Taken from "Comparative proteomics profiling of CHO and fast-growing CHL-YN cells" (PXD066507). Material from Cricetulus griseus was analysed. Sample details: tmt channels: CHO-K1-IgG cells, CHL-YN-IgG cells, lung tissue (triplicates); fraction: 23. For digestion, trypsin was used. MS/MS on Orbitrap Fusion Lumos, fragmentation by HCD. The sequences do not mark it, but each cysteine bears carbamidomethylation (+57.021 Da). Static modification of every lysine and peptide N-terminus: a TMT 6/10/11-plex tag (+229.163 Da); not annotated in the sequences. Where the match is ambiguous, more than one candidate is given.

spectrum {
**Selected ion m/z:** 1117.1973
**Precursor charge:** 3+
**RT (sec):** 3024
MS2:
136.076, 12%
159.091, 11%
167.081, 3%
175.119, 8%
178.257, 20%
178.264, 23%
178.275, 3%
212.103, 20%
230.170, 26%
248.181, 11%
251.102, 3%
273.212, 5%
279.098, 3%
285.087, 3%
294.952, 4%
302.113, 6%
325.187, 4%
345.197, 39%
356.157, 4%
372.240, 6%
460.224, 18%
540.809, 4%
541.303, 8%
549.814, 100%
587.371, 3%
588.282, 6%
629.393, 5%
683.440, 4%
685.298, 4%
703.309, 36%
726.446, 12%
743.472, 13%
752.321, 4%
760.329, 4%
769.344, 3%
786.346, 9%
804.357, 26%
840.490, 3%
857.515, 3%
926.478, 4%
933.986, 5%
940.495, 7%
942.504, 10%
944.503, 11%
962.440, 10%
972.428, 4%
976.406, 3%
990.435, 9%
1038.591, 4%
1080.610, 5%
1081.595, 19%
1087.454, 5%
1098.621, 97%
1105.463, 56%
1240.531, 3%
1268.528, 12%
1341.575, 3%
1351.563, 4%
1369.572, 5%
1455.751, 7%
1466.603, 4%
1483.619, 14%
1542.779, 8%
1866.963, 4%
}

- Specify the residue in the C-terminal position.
  R, arginine.

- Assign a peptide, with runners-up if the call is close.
  N[Deamidated]DQDTWDYTNPNLSGQGDPGSNPNKR
Chance of being right: 99%

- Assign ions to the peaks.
  136.076 imm(Y); 159.091 imm(W); 175.119 y1; 212.103 NP internal; 230.170 whole tag; 251.102 DY-CO internal; 279.098 DY internal; 302.113 WD internal; 325.187 PNL internal; 345.197 b1; 356.157 PGSN internal; 372.240 y4++; 460.224 b2; 540.809 y8-H2O++; 541.303 y8-NH3++; 549.814 y8++; 588.282 b3; 629.393 y3-NH3; 685.298 b4-H2O; 703.309 b4; 726.446 y4-NH3; 743.472 y4; 786.346 b5-H2O; 804.357 b5; 840.490 y5-NH3; 857.515 y5; 933.986 y16++; 962.440 a6; 972.428 b6-H2O; 990.435 b6; 1080.610 y8-H2O; 1081.595 y8-NH3; 1087.454 b7-H2O; 1098.621 y8; 1105.463 b7; 1240.531 a8; 1268.528 b8; 1341.575 a9; 1351.563 b9-H2O; 1369.572 b9; 1455.751 y12; 1466.603 b10-NH3; 1483.619 b10; 1542.779 y13; 1866.963 y16

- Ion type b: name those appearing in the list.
  b1, b2, b3, b4, b5, b6, b7, b8, b9 and b10.

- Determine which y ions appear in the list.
  y1, y4, y5, y8, y12, y13 and y16.

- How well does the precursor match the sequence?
  The computed m/z is 1117.1956; the error is therefore +1.5 ppm.